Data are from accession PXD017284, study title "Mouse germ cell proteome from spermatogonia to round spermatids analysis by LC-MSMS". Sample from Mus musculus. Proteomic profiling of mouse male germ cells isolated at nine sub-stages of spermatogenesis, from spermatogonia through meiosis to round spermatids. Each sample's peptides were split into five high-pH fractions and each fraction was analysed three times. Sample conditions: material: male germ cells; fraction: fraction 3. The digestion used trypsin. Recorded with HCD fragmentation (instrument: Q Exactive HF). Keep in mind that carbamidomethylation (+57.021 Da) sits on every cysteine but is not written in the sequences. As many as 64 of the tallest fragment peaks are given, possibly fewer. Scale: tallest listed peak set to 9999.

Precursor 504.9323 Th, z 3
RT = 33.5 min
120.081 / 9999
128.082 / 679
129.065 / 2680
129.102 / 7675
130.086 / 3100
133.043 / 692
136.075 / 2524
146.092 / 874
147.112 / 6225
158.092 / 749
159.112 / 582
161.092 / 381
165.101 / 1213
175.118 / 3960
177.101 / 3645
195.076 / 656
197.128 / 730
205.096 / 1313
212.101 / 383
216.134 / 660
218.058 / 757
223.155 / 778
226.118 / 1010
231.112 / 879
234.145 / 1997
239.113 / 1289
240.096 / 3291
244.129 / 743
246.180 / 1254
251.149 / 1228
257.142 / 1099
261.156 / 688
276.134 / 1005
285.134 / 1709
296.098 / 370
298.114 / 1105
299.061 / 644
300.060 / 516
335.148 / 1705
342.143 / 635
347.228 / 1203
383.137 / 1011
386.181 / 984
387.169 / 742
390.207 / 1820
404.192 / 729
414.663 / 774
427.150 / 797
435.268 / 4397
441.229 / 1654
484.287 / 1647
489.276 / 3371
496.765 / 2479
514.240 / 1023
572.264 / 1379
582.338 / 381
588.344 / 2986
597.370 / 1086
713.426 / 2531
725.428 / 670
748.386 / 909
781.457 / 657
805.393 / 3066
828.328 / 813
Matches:
1) QQFQQQQLHLSK [confident, 99%]
Monoisotopic mass: 1511.7845 Da; Backbone bonds with an ion: 7 of 11; Source protein: Histone deacetylase 4 (Hdac4, Q6NZM9); Position in protein: 493-504; Species: Mus musculus
Assignments:
  120.081 immonium F
  129.102 y1-H2O
  130.086 y1-NH3
  147.112 y1
  216.134 y2-H2O
  234.145 y2
  239.113 b2-H2O
  240.096 b2-NH3
  347.228 y3
  386.181 b3-H2O
  387.169 b3-NH3
  404.192 b3
  484.287 y4
  514.240 b4-H2O
  597.370 y5
  725.428 y6